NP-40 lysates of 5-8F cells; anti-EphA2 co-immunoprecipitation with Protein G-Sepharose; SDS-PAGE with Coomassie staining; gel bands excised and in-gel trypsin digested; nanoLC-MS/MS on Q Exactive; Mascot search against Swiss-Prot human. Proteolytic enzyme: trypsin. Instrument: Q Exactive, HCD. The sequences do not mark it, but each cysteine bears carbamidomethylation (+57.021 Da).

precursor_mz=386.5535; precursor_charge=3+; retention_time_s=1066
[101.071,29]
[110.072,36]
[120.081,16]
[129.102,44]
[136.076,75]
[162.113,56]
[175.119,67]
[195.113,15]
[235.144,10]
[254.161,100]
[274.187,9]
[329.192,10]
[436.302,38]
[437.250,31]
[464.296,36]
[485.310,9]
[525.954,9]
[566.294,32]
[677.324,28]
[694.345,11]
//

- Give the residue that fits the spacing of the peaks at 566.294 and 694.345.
  Subtraction gives 128.051, which matches the residue mass of glutamine (Q) (128.059).

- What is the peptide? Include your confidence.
  RPPLQEYVR, probability 99%

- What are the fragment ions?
  101.07  Q immonium
136.08  Y immonium
175.12  y1
195.11  int PP
254.16  b2
274.19  y2
436.30  a4
437.25  y3
464.30  b4
566.29  y4
677.32  y5-NH3
694.35  y5

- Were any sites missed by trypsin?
  None were missed.